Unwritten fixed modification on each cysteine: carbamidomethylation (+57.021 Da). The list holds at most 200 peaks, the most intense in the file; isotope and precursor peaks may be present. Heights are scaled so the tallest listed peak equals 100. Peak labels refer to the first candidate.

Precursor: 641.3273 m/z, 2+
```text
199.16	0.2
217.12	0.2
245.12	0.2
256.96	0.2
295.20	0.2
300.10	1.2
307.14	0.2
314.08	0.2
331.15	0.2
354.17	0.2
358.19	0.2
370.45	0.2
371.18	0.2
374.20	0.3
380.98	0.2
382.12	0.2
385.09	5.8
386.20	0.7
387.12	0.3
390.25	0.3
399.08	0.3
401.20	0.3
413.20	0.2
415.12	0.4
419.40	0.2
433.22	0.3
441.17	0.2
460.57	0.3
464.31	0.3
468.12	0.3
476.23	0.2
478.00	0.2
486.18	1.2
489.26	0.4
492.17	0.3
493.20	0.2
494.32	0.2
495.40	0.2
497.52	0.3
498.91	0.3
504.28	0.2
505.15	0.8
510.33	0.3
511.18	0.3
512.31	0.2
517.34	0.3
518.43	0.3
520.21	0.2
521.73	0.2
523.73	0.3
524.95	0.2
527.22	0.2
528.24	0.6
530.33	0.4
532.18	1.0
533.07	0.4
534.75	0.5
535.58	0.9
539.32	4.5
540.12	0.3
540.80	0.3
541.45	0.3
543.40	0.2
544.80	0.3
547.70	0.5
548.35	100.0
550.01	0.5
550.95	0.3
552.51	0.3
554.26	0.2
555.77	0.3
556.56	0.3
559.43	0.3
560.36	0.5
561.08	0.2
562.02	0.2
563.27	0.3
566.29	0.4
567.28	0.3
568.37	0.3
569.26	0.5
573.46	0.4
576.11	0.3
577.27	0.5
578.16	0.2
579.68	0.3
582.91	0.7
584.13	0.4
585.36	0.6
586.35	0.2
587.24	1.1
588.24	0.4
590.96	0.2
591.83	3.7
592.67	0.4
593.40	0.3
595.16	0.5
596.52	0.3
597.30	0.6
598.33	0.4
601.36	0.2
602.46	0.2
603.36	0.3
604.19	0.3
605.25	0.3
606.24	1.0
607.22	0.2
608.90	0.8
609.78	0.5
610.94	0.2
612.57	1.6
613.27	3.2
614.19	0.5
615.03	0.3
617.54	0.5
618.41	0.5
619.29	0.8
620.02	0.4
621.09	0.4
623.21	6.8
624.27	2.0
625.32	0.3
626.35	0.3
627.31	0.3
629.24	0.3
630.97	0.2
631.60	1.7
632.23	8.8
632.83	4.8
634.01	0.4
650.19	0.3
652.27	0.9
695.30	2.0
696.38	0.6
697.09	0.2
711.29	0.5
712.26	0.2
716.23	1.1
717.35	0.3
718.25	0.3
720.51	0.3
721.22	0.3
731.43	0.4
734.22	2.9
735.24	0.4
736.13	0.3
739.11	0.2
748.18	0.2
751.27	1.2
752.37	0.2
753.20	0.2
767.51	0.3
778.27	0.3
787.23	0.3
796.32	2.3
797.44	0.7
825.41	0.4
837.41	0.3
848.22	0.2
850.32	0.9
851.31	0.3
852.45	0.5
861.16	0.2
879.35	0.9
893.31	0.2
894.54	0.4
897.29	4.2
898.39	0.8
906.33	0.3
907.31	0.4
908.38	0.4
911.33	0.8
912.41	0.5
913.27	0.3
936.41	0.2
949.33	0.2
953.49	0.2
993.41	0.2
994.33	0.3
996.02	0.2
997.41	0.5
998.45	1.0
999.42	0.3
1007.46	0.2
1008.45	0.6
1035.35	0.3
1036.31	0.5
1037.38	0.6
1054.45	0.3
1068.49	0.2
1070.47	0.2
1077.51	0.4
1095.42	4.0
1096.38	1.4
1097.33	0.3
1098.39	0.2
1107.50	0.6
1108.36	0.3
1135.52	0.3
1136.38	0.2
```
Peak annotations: y3 (385.09), y6 (796.32), y9 (1095.42), y10++ (591.83), b7 (734.22), b8 (897.29), y9-H2O++ (539.32), y4 or y9++ (548.35), p-H2O++ (632.23), y3 isotope (386.20), b7 isotope (735.24), y6 isotope (797.44), b8 isotope (898.39), y9 isotope (1096.38)
Putative IDs:
1. VSPSDTFYPIR: 0.99
Mods: none; Monoisotopic mass: 1280.6401 Da; Mass error: -0.0 ppm; Backbone bonds with an ion: 5 of 10; Neutral mass: 1280.640 Da; Order taken from the database: P3-D5, T6-F7, P9-R11

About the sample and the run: Sample details: run type: standard; material: synthetic tryptic peptide pool. Instrument used: Orbitrap Fusion ETD. Fragmentation used: CID. Fragments were measured at unit resolution, so match them within 0.5 m/z. No biological sample was used; the peptides were synthesised.